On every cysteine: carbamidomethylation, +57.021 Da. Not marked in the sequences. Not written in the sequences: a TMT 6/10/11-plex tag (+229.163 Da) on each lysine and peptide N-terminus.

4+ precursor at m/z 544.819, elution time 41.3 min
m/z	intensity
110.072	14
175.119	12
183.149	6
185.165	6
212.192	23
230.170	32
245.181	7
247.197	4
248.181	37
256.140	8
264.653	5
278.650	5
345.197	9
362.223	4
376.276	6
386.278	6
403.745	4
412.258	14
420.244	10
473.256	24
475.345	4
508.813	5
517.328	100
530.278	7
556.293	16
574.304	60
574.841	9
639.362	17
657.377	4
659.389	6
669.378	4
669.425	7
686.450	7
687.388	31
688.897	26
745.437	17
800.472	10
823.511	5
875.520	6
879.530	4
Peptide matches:
#1 DQTIIVEDPIHGPKR, high
Modifications: only the fixed ones; Molecular formula: C91[13C]8H164N24[15N]2O28; Intensity explained: 74%; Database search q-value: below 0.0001; Order not fixed by the main ion series: P9-I10, G12-K14
Marked peaks: 110.072 = H immonium | 175.119 = y1 | 230.170 = whole tag | 345.197 = b1 | 403.745 = y5-NH3(2+) | 412.258 = y5(2+) | 473.256 = b2 | 508.813 = y7-NH3(2+) | 517.328 = y7(2+) | 556.293 = b3-H2O | 574.304 = b3 | 574.841 = y8(2+) | 639.362 = y9(2+) | 659.389 = a4 | 669.378 = b4-H2O | 669.425 = y4-NH3 | 686.450 = y4 | 687.388 = b4 | 688.897 = y10(2+) | 745.437 = y11(2+) | 800.472 = b5 | 823.511 = y5

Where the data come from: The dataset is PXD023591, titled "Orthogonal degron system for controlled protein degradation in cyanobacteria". The sample under study is from Synechococcus elongatus PCC 7942 = FACHB-805. Conditions of this sample: strain: PCC 7942; method: TMT labelling, nanoLC-MS/MS Q Exactive HF-X, HCD DDA; mixed conditions: uninduced, 2 h induced, 4 h induced degron system (3 replicates each). Digest: trypsin.